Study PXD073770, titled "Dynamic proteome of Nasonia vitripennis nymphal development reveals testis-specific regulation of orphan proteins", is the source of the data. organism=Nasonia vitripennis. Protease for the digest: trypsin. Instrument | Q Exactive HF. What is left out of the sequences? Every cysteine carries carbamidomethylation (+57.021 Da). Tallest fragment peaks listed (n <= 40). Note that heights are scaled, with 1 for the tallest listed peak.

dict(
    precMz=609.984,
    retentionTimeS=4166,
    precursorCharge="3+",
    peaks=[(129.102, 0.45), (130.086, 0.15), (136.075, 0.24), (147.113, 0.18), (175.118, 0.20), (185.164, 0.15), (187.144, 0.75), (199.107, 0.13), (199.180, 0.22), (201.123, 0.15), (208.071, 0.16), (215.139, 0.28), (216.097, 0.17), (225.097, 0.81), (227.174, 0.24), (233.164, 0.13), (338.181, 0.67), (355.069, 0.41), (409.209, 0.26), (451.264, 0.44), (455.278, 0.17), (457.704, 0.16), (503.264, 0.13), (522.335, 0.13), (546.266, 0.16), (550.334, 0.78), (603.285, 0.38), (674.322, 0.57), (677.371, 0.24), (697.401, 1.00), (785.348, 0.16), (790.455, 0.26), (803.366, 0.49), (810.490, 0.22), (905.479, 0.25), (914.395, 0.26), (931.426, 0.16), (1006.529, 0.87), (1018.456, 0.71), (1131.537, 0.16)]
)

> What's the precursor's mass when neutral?
Result 1826.930 Da; calc: (m/z − 1.00728) × 3.

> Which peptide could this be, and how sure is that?
  SHLLVFLSQEAGHFDK (prob. 0.99)

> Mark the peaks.
* 129.102 = y1-18
* 130.086 = y1-17
* 147.113 = y1
* 199.180 = int LL-28
* 201.123 = int LS
* 216.097 = int SQ
* 225.097 = b2
* 227.174 = int LL
* 338.181 = b3
* 409.209 = y3
* 451.264 = b4
* 457.704 = y8-17^2
* 522.335 = a5
* 546.266 = y4
* 550.334 = b5
* 603.285 = y5
* 674.322 = y6
* 697.401 = b6
* 785.348 = y7-18
* 803.366 = y7
* 810.490 = b7
* 914.395 = y8-17
* 931.426 = y8
* 1018.456 = y9
* 1131.537 = y10
Likely also present: TLTDLQQFVR (2+), giving y1 175.118, b2 215.139, y5 677.371, y6 790.455, y7 905.479, y8 1006.529